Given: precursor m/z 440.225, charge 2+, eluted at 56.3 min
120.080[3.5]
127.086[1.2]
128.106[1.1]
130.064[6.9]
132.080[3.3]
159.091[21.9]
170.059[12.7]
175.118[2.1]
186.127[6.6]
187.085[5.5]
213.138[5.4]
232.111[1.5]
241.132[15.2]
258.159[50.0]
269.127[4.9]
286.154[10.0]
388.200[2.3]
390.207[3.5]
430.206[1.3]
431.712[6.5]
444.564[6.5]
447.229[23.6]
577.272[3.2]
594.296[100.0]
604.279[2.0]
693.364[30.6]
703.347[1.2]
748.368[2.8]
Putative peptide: [+42.0106]-GSVFGGWK
Probability correct: 0.95
Mods: acetylation on the N-terminus
Molecular formula: C42H58N10O11
Monoisotopic mass: 878.4287 Da
Explained intensity: 58%
Taxon: Homo sapiens
Order not fixed by the main ion series: G1-S2, G6-K8
Fragment ions:
mz,ion
120.080,imm. F
159.091,imm. W
390.207,y3
430.206,y4-NH3
431.712,precursor-NH3++
447.229,y4
577.272,y5-NH3
594.296,y5
693.364,y6

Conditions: This one is from Homo sapiens. The protease here was trypsin. MS/MS fragmentation: HCD.